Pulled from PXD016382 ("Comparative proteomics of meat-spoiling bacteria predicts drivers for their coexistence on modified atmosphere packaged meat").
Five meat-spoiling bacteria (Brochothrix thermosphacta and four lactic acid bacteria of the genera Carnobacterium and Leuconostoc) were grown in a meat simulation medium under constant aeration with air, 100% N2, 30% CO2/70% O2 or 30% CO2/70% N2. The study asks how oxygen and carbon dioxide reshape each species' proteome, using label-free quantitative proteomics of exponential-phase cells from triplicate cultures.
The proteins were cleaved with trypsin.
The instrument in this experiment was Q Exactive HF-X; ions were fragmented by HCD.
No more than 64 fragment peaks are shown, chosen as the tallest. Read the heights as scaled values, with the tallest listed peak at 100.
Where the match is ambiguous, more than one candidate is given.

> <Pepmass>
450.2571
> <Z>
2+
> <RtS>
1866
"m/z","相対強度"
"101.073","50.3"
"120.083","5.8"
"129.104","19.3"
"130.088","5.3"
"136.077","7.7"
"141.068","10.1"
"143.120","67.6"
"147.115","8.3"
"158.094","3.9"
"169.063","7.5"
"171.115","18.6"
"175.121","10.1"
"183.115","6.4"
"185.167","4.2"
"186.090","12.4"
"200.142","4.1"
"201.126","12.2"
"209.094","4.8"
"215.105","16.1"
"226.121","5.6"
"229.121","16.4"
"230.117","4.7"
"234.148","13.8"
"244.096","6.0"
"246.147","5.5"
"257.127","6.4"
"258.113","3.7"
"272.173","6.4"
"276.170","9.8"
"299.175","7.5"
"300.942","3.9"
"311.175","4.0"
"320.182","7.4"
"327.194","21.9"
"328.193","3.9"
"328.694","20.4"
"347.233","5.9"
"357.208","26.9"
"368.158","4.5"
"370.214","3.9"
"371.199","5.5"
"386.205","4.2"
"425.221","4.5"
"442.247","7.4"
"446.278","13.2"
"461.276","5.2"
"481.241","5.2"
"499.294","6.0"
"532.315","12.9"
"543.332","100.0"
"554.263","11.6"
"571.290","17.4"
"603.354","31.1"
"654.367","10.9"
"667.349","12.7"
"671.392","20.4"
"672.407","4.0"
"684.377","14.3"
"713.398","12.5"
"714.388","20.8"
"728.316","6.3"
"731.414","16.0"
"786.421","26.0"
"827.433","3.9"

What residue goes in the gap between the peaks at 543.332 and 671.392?
Subtraction gives 128.060, which matches the residue mass of glutamine (Q) (128.059).

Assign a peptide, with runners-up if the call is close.
IDQPGLTR (0.99)

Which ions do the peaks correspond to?
101.073 is Imm-Q, 158.094 is y1-NH3, 175.121 is y1, 201.126 is a2, 229.121 is b2, 276.170 is y2, 327.194 is y6-H2O 2+, 446.278 is y4, 543.332 is y5, 654.367 is y6-NH3, 671.392 is y6, 786.421 is y7